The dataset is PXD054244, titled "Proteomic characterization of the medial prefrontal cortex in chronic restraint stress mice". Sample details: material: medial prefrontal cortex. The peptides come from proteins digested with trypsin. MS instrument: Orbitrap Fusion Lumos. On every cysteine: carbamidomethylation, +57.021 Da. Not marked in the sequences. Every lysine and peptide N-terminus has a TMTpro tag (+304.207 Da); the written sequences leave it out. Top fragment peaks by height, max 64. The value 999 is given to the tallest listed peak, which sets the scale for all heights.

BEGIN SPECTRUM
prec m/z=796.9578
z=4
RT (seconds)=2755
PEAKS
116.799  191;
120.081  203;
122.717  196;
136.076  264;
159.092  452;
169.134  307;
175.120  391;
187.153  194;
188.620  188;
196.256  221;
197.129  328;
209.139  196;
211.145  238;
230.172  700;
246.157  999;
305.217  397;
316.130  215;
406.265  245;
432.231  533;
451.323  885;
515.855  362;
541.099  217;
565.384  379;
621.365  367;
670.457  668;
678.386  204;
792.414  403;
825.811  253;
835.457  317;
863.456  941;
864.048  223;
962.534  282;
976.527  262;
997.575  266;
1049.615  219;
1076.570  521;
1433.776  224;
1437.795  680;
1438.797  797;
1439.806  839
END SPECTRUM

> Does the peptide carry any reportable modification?
The answer is no.

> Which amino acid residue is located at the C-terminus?
Lysine, i.e. K.

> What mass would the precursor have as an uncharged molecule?
3183.802 Da, obtained as 4 × (m/z − 1.00728).

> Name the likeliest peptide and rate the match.
TSQGNAVNPVWEEEPIVFKK (very high)

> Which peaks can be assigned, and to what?
451.323 (y1+), 515.855 (y3++), 565.384 (y4++), 670.457 (y6++), 406.265 (b1+), 621.365 (b3+), 678.386 (b4+), 792.414 (b5+), 863.456 (b6+), 962.534 (b7+), 1076.570 (b8+), 997.575 (y11-H2O++), 120.081 (imm(F)), 159.092 (imm(W)), 305.217 (cleaved tag)

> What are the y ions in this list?
y1, y3, y4 and y6.

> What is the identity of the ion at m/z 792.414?
The peak at m/z 792.414 comes from b5+, that is, the first 5 residues (TSQGN), charge 1+.